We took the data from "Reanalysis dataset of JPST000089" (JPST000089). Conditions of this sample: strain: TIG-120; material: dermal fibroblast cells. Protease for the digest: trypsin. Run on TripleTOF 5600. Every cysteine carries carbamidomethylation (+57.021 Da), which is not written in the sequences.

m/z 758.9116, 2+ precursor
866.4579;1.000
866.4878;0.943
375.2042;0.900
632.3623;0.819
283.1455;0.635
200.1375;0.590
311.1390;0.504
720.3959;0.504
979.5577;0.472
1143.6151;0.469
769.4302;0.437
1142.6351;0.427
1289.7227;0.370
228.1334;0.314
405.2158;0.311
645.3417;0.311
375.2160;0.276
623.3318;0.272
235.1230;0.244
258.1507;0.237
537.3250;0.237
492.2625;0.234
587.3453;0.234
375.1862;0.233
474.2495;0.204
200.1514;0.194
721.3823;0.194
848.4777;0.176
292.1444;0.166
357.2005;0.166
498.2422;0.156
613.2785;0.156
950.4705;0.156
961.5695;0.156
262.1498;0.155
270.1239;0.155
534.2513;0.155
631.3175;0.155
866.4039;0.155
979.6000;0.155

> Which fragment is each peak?
m/z 632.3623: y6
m/z 769.4302: y7
m/z 866.4878: y8
m/z 979.5577: y9
m/z 1142.6351: y10
m/z 645.3417: y11²⁺
m/z 228.1334: b2
m/z 375.2042: b3
m/z 848.4777: y8-H2O
m/z 200.1375: a2

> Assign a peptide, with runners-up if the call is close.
{"NLFYLPHGLSIDK": "99%"}

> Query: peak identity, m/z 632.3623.
m/z 632.3623 corresponds to y6, i.e. the last 6 residues (GLSIDK), charge 1+.

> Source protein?
Peptidyl-glycine alpha-amidating monooxygenase (PAM, P19021), residues 576 to 588.

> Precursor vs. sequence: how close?
Taking 758.9116 as the calculated m/z, the error equals +0.1 ppm.

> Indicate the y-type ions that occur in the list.
y6, y7, y8, y9, y10 and y11.